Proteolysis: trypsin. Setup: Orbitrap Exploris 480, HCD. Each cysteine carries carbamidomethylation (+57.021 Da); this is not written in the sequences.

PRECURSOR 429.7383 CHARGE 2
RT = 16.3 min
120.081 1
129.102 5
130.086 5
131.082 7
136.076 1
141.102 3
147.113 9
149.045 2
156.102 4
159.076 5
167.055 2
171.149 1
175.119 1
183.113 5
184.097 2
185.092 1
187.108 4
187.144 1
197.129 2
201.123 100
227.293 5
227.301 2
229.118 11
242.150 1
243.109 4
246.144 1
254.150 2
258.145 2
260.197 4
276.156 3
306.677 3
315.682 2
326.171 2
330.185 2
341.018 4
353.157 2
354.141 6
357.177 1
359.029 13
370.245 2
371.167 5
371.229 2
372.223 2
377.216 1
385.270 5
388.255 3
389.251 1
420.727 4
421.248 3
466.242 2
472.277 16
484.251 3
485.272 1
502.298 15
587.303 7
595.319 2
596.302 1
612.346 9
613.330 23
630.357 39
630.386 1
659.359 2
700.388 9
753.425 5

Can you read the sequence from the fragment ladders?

Converting the precursor at m/z 429.7383 (2+) to neutral mass gives 857.462 Da.

y ions read from the C-terminal end; the starting point is water plus a proton (19.018):
y1 147.113: +128.095 = K
y2 260.197: +113.084 = L/I
y3 388.255: +128.058 = Q
y4 502.298: +114.043 = N
y5 630.357: +128.059 = Q
From: last y ion; to: whole peptide (MH+); difference: 228.11 = possibly D + L/I, or E + V, or M + P

Series: b; read from: N-terminus; start: a proton (1.007):
b2 229.118: +228.111 = possibly D + L/I, or E + V, or M + P
b3 357.177: +128.059 = Q

Together the steps give [gap 228.111]QNQLK, with each open stretch written as its mass. Any L could be I.

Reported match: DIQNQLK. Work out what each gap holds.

DI accounts for the 228.111 gap (calc. 228.111).
Whole peptide: calculated 857.461 Da, measured 857.462.

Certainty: 0.99
Marked peaks: 147.113 is y1; 260.197 is y2; 388.255 is y3; 502.298 is y4; 630.357 is y5; 315.682 is y5++; 372.223 is y6++; 229.118 is b2; 357.177 is b3; 129.102 is y1-H2O; 130.086 is y1-NH3; 370.245 is y3-H2O; 371.229 is y3-NH3; 485.272 is y4-NH3; 613.330 is y5-NH3; 201.123 is a2; 242.150 is int(IQ); 243.109 is int(QN); 371.167 is int(QNQ); 484.251 is int(IQNQ)